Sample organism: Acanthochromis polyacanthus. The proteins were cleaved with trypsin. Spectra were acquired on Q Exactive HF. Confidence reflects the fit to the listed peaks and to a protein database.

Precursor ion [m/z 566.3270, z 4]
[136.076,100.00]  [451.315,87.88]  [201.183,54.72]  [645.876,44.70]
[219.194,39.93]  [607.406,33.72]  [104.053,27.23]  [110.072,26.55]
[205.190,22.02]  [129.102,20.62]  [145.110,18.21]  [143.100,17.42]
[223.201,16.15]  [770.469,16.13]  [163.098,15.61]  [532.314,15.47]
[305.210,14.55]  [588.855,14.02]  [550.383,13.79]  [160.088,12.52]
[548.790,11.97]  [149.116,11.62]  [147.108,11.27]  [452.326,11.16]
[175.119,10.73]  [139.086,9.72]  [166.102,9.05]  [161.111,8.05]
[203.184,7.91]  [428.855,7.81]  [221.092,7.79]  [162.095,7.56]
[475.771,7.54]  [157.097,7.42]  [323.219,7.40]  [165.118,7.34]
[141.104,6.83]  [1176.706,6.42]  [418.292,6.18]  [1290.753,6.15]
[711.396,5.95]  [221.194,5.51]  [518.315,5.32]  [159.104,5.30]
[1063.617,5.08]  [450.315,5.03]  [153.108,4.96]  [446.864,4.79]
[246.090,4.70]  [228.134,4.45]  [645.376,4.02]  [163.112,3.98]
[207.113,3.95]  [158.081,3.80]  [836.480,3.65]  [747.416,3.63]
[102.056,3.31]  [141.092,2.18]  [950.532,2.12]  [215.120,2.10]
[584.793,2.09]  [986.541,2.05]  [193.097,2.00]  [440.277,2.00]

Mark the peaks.
  451.315 y1
  550.383 y2
  607.406 y3
  770.469 y4
  950.532 b5
  475.771 b5(2+)
  1063.617 b6
  532.314 b6(2+)
  1176.706 b7
  588.855 b7(2+)
  1290.753 b8
  645.876 b8(2+)
  711.396 b9(2+)
  129.102 int. GV-CO
  157.097 int. GV
  193.097 int. YG-CO
  221.092 int. YG
  228.134 int. NL
  246.090 int. NM
  104.053 imm. M
  136.076 imm. Y
  305.210 tag ion

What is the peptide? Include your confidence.
#1 (itraq8)-FRLDNLLNMAYGVK(itraq8)	0.99

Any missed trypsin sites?
1, after R2.

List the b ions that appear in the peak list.
b5, b6, b7, b8 and b9.